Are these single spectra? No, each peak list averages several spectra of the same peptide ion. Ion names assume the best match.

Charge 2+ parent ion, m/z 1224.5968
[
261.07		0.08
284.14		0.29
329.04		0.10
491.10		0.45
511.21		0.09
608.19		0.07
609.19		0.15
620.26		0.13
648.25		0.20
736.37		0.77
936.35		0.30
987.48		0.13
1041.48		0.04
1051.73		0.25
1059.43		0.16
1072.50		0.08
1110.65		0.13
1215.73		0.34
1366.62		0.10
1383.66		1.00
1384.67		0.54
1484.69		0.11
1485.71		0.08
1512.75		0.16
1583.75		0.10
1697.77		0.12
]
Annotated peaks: 284.14 -> y2 +HK, 736.37 -> y6, 1059.43 -> y9 +GEH, 1383.66 -> y12 +PIN, 1512.75 -> y13 +E, 1583.75 -> y14 +A, 1697.77 -> y15 +N, 1110.65 -> y19++, 491.10 -> b4, 936.35 -> b8, 1041.48 -> y9-H2O, 1366.62 -> y12-NH3, 1215.73 -> precursor-H2O++, 1384.67 -> y12 isotope
First choice: DIVYMENAEPINGEHPEILHK
Probability: 0.90
Chemical formula: C108H166N28O35S
Explained intensity: 75%
Cleavages seen: 9 of 20
Order not shown by the fragments: D1-I2, V3-Y4, M5-E6, P10-N12, G13-H15, P16-L19, H20-K21

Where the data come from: The sample originates from Zea mays. Fragmentation | HCD. Fragment m/z values are accurate only to about 0.5.